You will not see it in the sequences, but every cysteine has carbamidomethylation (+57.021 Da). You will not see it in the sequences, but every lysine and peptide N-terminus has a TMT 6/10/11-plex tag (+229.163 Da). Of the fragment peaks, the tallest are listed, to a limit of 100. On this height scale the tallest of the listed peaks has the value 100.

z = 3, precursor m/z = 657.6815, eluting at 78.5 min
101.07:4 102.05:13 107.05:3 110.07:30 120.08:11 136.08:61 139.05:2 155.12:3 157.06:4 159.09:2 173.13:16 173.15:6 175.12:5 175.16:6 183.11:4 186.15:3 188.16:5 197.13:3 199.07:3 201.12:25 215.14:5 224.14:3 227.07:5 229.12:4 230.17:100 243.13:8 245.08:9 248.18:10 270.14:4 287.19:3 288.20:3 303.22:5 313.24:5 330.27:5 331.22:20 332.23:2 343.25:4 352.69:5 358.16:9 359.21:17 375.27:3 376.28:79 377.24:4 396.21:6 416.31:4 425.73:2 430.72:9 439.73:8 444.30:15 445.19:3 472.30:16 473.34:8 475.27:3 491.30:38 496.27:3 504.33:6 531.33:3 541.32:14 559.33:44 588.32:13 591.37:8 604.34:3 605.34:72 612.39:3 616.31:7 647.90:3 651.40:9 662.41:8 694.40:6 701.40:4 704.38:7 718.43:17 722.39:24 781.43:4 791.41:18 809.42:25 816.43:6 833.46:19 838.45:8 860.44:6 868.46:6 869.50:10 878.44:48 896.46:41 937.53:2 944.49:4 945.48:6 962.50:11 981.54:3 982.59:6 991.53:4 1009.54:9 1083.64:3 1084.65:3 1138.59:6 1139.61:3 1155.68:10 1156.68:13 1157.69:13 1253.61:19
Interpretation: ELSYSSLEDLNDK - confident, 99%
Mods: only the fixed ones | Molecular formula: C80[13C]8H141N17[15N]2O31 | Calculated mass: 1970.0250 Da | Cleavages seen: 12 of 12 | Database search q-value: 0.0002 | Observed mass: 1970.023 Da | Order not shown by the fragments: none
Ion assignments:
102.05  imm(E)
136.08  imm(Y)
173.13  internal-LS-CO
183.11  internal-LS-H2O
201.12  internal-LS
215.14  internal-LE-CO
227.07  internal-ED-H2O
229.12  internal-DL
230.17  whole tag
243.13  internal-LE
245.08  internal-ED
331.22  a1
358.16  internal-LED
359.21  b1
376.28  y1
444.30  a2
445.19  internal-SLED
472.30  b2
491.30  y2
531.33  a3
541.32  b3-H2O
559.33  b3
588.32  y3-NH3
605.34  y3
694.40  a4
701.40  y4-NH3
704.38  b4-H2O
718.43  y4
722.39  b4
781.43  a5
791.41  b5-H2O
809.42  b5
816.43  y5-NH3
833.46  y5
868.46  a6
878.44  b6-H2O
896.46  b6
944.49  y6-H2O
945.48  y6-NH3
962.50  y6
991.53  b7-H2O
1009.54  b7
1138.59  b8
1253.61  b9
Another precursor seems to contribute: TIFAFQK/2 at m/z 656.90, with y2 504.33, b3 591.37, y3 651.40, b4 662.41, y5 869.50, b6 937.53, y6 982.59

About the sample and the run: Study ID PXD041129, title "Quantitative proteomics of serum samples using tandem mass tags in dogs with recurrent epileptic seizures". The sample derives from Canis lupus. Conditions of this sample: material: serum. Protein digestion was performed with trypsin. The instrument was Q Exactive.